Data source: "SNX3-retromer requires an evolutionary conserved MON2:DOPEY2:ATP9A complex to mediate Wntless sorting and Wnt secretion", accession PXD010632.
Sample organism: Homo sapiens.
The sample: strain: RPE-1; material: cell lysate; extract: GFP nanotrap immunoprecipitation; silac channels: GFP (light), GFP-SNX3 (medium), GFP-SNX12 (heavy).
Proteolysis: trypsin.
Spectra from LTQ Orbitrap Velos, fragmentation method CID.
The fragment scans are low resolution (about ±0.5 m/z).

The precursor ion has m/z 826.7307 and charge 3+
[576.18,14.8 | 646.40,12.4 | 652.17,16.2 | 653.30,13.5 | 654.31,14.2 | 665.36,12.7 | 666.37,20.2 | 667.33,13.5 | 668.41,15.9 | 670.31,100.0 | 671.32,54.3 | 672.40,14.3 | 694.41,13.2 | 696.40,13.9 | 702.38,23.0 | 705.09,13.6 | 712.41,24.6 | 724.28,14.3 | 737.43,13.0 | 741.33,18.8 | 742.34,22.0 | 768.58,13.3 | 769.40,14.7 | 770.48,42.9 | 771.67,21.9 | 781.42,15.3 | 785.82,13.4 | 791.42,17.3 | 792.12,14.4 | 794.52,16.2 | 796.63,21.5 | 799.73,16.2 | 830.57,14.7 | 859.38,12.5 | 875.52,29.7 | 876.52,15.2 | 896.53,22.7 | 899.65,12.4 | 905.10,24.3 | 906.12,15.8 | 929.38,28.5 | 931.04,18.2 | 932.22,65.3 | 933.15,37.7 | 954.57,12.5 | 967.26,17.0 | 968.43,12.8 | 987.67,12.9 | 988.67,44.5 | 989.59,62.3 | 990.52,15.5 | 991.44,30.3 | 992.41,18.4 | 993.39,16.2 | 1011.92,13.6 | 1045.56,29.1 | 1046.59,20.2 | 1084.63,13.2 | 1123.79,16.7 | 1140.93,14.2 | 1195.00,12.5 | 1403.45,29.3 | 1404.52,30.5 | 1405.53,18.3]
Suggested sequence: GGNC[Carbamidomethyl]LLNIPK[Label:13C(6)15N(2)]PDEAYSAPSC[Carbamidomethyl]GNK[Label:13C(6)15N(2)]
Confidence in the match: 90%
Runners-up: none in contention
Mods: carbamidomethylation on C4, a heavy SILAC label on K10, carbamidomethylation on C20 and a heavy SILAC label on K23
Chemical formula: C91[13C]12H164N26[15N]4O36S2
Intensity explained: 34%
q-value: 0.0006
Order taken from the database: G1-L6, I8-P9, P11-A14, Y15-S16, P18-K23
Identified fragments: y6 670.31 | y7 +A 741.33 | y9 +YS 991.44 | y13 1403.45 | y13^2 702.38 | y14^2 +K[Label:13C(6)15N(2)] 770.48 | y16^2 +IP 875.52 | y17^2 +N 932.22 | b17^2 905.10 | y7-NH3 724.28 | y6 13C 671.32 | y9 13C 992.41 | y13 13C 1404.52